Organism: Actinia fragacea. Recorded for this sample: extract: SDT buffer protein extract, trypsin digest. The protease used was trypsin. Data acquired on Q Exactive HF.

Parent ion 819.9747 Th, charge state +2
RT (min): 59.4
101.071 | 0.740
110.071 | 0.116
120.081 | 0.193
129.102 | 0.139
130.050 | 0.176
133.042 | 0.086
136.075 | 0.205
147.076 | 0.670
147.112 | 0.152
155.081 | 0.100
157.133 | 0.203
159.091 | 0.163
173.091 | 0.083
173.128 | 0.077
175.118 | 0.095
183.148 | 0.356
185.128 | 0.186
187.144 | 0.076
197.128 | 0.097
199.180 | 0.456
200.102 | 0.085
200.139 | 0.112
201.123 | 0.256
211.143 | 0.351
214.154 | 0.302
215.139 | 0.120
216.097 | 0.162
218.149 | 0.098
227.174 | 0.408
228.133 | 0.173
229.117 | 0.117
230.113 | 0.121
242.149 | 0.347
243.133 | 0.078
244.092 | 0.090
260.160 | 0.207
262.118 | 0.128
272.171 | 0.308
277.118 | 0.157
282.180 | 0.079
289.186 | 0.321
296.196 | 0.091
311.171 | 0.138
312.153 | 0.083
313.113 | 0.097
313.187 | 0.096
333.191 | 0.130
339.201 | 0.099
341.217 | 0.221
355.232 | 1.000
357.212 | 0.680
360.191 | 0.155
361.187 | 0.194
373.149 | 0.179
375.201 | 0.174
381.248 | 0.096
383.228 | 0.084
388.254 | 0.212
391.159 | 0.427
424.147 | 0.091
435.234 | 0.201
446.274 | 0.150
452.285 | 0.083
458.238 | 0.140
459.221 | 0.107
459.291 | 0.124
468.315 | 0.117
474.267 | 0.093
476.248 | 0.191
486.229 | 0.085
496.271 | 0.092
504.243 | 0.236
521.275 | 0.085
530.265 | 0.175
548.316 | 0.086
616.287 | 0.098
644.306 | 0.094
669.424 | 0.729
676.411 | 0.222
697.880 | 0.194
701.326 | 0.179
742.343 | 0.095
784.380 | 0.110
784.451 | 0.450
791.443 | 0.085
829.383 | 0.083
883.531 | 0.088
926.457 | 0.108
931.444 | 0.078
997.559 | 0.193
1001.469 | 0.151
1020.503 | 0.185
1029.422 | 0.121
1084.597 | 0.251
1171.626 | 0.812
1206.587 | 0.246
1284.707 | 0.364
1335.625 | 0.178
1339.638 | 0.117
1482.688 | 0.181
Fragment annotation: 101.071 (imm. Q) | 129.102 (y1-H2O) | 147.112 (y1) | 199.180 (a2) | 200.139 (y2-H2O) | 201.123 (y2-NH3) | 218.149 (y2) | 227.174 (b2) | 242.149 (int(AVA)) | 282.180 (int(PLA)) | 289.186 (y3) | 312.153 (int(VDP)) | 313.187 (int(AVAA)) | 355.232 (b3) | 381.248 (int(PLAV)) | 388.254 (y4) | 452.285 (int(PLAVA)) | 459.291 (y5) | 468.315 (b4) | 669.424 (y7) | 697.880 (y14-H2O²⁺) | 784.451 (y8) | 997.559 (y10) | 1084.597 (y11) | 1171.626 (y12) | 1284.707 (y13)
Peptide: LIQISSNVDPLAVAAK (99%)
Formula: C73H127N19O23
Calculated monoisotopic mass: 1637.9352 Da
Error: -0.2 ppm
Matched intensity: 40%
Bond coverage: 12 of 15
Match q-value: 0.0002
Peptide ends: one end was not made by the enzyme
Residues whose order the peaks leave open: N7-V8, P10-L11